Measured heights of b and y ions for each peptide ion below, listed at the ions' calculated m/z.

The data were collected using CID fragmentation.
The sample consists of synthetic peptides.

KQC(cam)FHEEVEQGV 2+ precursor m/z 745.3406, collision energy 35
303.166 ... 6 y3
415.684 ... 6 b6++
417.191 ... 1 b3
432.209 ... 5 y4
480.206 ... 2 b7++
529.740 ... 13 b8++
531.277 ... 5 y5
537.249 ... 7 y9++
564.260 ... 7 b4
594.261 ... 19 b9++
617.264 ... 1 y10++
658.290 ... 100 b10++
660.320 ... 11 y6
681.293 ... 12 y11++
686.801 ... 46 b11++
701.319 ... 22 b5
789.362 ... 5 y7
830.361 ... 16 b6
926.421 ... 9 y8
959.404 ... 16 b7
1058.472 ... 34 b8
1073.490 ... 5 y9
1187.515 ... 30 b9
1233.521 ... 4 y10
1361.579 ... 3 y11

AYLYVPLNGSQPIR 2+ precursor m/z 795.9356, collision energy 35
235.108 ... 1 b2
348.192 ... 6 b3
385.256 ... 8 y3
491.277 ... 3 y9++
511.255 ... 10 b4
513.314 ... 2 y4
540.812 ... 3 y10++
600.346 ... 1 y5
610.324 ... 39 b5
622.343 ... 4 y11++
657.368 ... 4 y6
678.885 ... 5 y12++
707.376 ... 1 b6
771.411 ... 3 y7
820.460 ... 1 b7
934.503 ... 3 b8
981.548 ... 100 y9
1078.557 ... 1 b10
1080.616 ... 11 y10
1206.615 ... 8 b11
1243.679 ... 6 y11
1416.752 ... 3 b13

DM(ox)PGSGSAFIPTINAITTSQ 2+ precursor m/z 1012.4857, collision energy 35
436.204 ... 3 y4
719.266 ... 2 b8
734.368 ... 7 y7
847.452 ... 2 y8
866.335 ... 12 b9
948.500 ... 3 y9
979.419 ... 80 b10
1045.552 ... 100 y10
1076.472 ... 1 b11
1158.636 ... 14 y11
1177.519 ... 2 b12
1290.604 ... 9 b13
1305.705 ... 3 y12
1376.742 ... 2 y13
1404.646 ... 2 b14
1475.683 ... 1 b15
1520.796 ... 1 y15
1588.768 ... 8 b16
1689.815 ... 3 b17
1790.863 ... 3 b18

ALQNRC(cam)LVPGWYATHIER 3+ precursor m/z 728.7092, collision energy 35
277.656 ... 2 y4++
292.169 ... 1 b5++
304.162 ... 3 y2
313.187 ... 3 b3
328.180 ... 3 y5++
363.698 ... 2 y6++
372.185 ... 2 b6++
417.246 ... 4 y3
427.230 ... 1 b4
428.727 ... 4 b7++
445.230 ... 2 y7++
478.261 ... 4 b8++
538.270 ... 8 y8++
554.305 ... 13 y4
555.298 ... 4 b10++
566.780 ... 3 y9++
583.331 ... 8 b5
615.307 ... 100 y10++
648.338 ... 13 b11++
655.352 ... 22 y5
664.841 ... 13 y11++
721.383 ... 4 y12++
743.362 ... 2 b6
765.388 ... 7 b13++
801.398 ... 3 y13++
856.446 ... 13 b7
884.441 ... 4 b15++
889.453 ... 25 y7
936.470 ... 3 y15++
940.983 ... 4 b16++
955.514 ... 78 b8
1000.500 ... 6 y16++
1005.504 ... 7 b17++
1052.567 ... 1 b9
1057.042 ... 3 y17++
1075.532 ... 4 y8
1109.588 ... 5 b10
1132.553 ... 5 y9
1229.606 ... 38 y10
1295.668 ... 3 b11
1328.675 ... 2 y11

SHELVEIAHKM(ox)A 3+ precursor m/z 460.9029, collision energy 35
225.098 ... 19 b2
237.090 ... 3 y2
251.626 ... 5 y4++
283.650 ... 1 b5++
287.144 ... 6 y5++
343.686 ... 14 y6++
348.172 ... 2 b6++
354.141 ... 7 b3
365.185 ... 6 y3
404.714 ... 4 b7++
408.208 ... 10 y7++
440.232 ... 100 b8++
467.225 ... 4 b4
502.244 ... 18 y4
508.762 ... 6 b9++
514.284 ... 13 y9++
566.293 ... 10 b5
573.281 ... 28 y5
578.805 ... 59 y10++
647.335 ... 2 y11++
686.365 ... 5 y6
695.336 ... 22 b6
808.420 ... 6 b7
815.408 ... 3 y7
879.457 ... 2 b8

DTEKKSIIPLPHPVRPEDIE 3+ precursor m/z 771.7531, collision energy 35
346.124 ... 1 b3
474.219 ... 2 b4
477.748 ... 2 y8++
506.787 ... 2 b9++
546.278 ... 4 y9++
563.329 ... 3 b10++
594.804 ... 19 y10++
602.314 ... 9 b5
611.856 ... 2 b11++
651.346 ... 2 y11++
680.385 ... 37 b12++
689.346 ... 3 b6
699.872 ... 41 y12++
728.912 ... 3 b13++
756.414 ... 11 y13++
758.368 ... 5 y6
802.430 ... 3 b7
812.956 ... 4 y14++
856.473 ... 38 y15++
857.436 ... 14 y7
915.515 ... 13 b8
920.520 ... 38 y16++
954.489 ... 100 y8
969.544 ... 1 b17++
984.568 ... 5 y17++
1012.567 ... 3 b9
1027.057 ... 4 b18++
1083.599 ... 7 b19++
1091.548 ... 8 y9
1125.651 ... 23 b10
1188.601 ... 21 y10
1301.685 ... 1 y11
1398.738 ... 7 y12

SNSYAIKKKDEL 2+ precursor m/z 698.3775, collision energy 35
202.082 ... 2 b2
289.114 ... 6 b3
376.171 ... 4 y3
382.701 ... 2 b7++
437.274 ... 10 y7++
446.748 ... 2 b8++
452.178 ... 3 b4
472.792 ... 9 y8++
504.266 ... 37 y4
510.795 ... 12 b9++
523.215 ... 17 b5
554.324 ... 20 y9++
568.309 ... 39 b10++
597.840 ... 33 y10++
632.361 ... 100 y5
636.299 ... 11 b6
654.862 ... 5 y11++
760.456 ... 58 y6
764.394 ... 3 b7
873.540 ... 32 y7
892.489 ... 23 b8
944.578 ... 33 y8
1020.584 ... 17 b9
1107.641 ... 16 y9
1135.611 ... 14 b10
1194.673 ... 11 y10

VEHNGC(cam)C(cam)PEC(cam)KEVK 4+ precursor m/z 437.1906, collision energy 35
147.113 ... 7 y1
183.592 ... 3 b3++
229.118 ... 6 b2
240.614 ... 4 b4++
246.181 ... 67 y2
252.163 ... 1 y4++
269.124 ... 9 b5++
297.153 ... 9 y7+++
332.178 ... 57 y5++
349.140 ... 34 b6++
350.497 ... 4 y8+++
366.177 ... 13 b3
375.224 ... 15 y3
396.700 ... 1 y6++
403.840 ... 21 y9+++
422.847 ... 9 y10+++
429.155 ... 13 b7++
445.226 ... 64 y7++
457.846 ... 3 b11+++
460.862 ... 10 y11+++
477.681 ... 3 b8++
480.220 ... 6 b4
500.860 ... 58 b12+++
503.319 ... 4 y4
506.548 ... 34 y12+++
525.241 ... 49 y8++
533.883 ... 13 b13+++
542.203 ... 15 b9++
549.562 ... 100 y13+++
605.257 ... 18 y9++
622.218 ... 3 b10++
633.767 ... 16 y10++
663.349 ... 9 y5
686.266 ... 10 b11++
690.789 ... 18 y11++
697.272 ... 10 b6
750.787 ... 13 b12++
792.392 ... 1 y6
857.303 ... 6 b7
889.445 ... 1 y7

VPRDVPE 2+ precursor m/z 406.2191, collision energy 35
197.128 ... 2 b2
245.113 ... 89 y2
308.158 ... 2 y5++
332.692 ... 40 b6++
344.182 ... 2 y3
356.685 ... 16 y6++
468.257 ... 6 b4
567.325 ... 100 b5
615.310 ... 4 y5
712.362 ... 10 y6

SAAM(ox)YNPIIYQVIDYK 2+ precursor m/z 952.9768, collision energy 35
310.176 ... 5 y2
377.149 ... 4 b4
425.203 ... 10 y3
538.287 ... 10 y4
540.212 ... 6 b5
626.353 ... 2 y10++
637.356 ... 23 y5
654.255 ... 15 b6
751.308 ... 2 b7
764.906 ... 2 y12++
765.414 ... 14 y6
838.424 ... 7 y13++
864.392 ... 9 b8
873.942 ... 15 y14++
909.461 ... 3 y15++
928.477 ... 52 y7
977.476 ... 18 b9
1041.562 ... 22 y8
1140.539 ... 9 b10
1154.646 ... 4 y9
1251.698 ... 100 y10
1268.598 ... 6 b11
1365.741 ... 30 y11
1367.666 ... 12 b12
1480.750 ... 11 b13
1528.805 ... 16 y12
1595.777 ... 7 b14
1758.841 ... 4 b15

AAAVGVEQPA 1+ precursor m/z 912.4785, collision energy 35
370.208 ... 3 b5
444.209 ... 4 y4
469.277 ... 12 b6
598.320 ... 11 b7
600.299 ... 3 y6
699.367 ... 5 y7
726.378 ... 100 b8
770.404 ... 6 y8
823.431 ... 15 b9
841.441 ... 3 y9

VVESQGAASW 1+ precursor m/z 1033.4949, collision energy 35
328.187 ... 4 b3
363.166 ... 2 y3
415.219 ... 9 b4
491.225 ... 5 y5
543.277 ... 16 b5
600.299 ... 7 b6
619.283 ... 16 y6
671.336 ... 38 b7
706.315 ... 43 y7
742.373 ... 100 b8
829.405 ... 96 b9
835.358 ... 20 y8